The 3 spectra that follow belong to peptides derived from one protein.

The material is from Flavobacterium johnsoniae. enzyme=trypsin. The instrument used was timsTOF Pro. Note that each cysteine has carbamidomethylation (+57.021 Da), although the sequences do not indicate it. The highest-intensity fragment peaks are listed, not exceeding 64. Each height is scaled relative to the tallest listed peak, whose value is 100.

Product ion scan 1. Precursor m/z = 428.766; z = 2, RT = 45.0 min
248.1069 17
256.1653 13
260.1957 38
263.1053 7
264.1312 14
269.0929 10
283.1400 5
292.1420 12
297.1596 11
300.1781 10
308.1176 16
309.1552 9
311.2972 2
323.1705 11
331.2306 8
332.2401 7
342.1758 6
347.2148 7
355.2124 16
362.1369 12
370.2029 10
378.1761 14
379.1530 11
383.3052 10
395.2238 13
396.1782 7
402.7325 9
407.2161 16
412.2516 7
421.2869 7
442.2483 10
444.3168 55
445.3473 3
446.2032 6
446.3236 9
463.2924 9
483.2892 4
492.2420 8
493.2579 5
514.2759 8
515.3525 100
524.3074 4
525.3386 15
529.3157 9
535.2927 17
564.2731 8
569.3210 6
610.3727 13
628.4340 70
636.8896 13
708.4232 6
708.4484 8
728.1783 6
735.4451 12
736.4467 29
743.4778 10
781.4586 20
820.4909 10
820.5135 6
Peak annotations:
- 256.1653: internal ALA
- 260.1957: y2
- 331.2306: y3
- 342.1758: b3
- 412.2516: internal NLAL
- 444.3168: y4
- 515.3525: y5
- 628.4340: y6
Best hit: NNLALALK (0.99)

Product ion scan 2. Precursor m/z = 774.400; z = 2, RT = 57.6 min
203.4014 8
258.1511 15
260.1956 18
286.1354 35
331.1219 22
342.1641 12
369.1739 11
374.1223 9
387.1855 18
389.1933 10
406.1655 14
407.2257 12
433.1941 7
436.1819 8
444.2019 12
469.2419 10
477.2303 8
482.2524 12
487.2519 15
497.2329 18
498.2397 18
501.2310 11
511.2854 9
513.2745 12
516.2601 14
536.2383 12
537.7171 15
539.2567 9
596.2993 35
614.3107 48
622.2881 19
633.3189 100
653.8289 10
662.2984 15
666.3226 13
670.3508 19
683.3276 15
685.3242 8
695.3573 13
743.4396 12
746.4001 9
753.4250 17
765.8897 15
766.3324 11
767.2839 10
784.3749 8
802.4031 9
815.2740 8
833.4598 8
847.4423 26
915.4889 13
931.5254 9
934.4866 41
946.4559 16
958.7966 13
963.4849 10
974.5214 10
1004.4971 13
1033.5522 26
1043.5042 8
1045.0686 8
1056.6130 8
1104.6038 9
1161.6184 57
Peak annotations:
- 260.1956: y2
- 286.1354: b3
- 369.1739: b4-H2O
- 387.1855: b4
- 444.2019: b5
- 497.2329: b6-H2O
- 596.2993: b7-H2O
- 614.3107: b7
- 633.3189: y6
- 683.3276: b8-H2O
- 746.4001: y7
- 765.8897: precursor-NH3²⁺
- 784.3749: b9-H2O
- 802.4031: b9
- 847.4423: y8
- 915.4889: b10
- 934.4866: y9
- 1033.5522: y10
- 1104.6038: y11
- 1161.6184: y12
Best hit: GDLTGAVSTISGNDLK (0.99)

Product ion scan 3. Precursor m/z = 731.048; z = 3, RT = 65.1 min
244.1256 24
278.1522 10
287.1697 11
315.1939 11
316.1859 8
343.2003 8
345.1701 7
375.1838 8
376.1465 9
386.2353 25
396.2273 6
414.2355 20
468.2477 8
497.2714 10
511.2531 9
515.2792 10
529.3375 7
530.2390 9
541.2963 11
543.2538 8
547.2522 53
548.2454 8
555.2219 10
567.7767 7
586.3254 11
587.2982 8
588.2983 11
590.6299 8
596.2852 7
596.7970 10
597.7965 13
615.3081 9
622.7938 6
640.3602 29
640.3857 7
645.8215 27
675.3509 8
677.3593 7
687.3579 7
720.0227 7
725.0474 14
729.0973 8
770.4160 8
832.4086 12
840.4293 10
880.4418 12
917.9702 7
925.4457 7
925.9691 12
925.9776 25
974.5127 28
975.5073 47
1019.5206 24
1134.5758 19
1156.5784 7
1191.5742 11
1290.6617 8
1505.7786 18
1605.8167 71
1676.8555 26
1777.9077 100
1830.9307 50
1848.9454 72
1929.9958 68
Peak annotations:
- 244.1256: b3
- 278.1522: y2
- 316.1859: internal TTL
- 343.2003: b4
- 376.1465: y3-NH3
- 396.2273: b5-H2O
- 414.2355: b5
- 497.2714: b6-H2O
- 515.2792: b6
- 547.2522: y5
- 567.7767: y11²⁺
- 586.3254: b7
- 596.2852: y12²⁺
- 645.8215: y13²⁺
- 675.3509: y6
- 687.3579: b8
- 725.0474: precursor-H2O³⁺
- 770.4160: b9-H2O
- 880.4418: y18-H2O²⁺
- 974.5127: y20²⁺
- 1019.5206: y10
- 1191.5742: y12
- 1605.8167: y16
- 1676.8555: y17
- 1777.9077: y18
- 1830.9307: y19-H2O
- 1848.9454: y19
- 1929.9958: y20-H2O
Best hit: SGVVATATTLVGDGSSLKPGDMK (0.99)

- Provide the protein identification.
  TonB-linked outer membrane protein, SusC/RagA family (SAMN05444388_103166, A0A1M5KPX7).

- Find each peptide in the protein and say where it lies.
  GDLTGAVSTISGNDLK (126-141), NNLALALK (362-369), SGVVATATTLVGDGSSLKPGDMK (852-874).

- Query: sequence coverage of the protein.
  Covered: 47 of 1080 residues = 4%.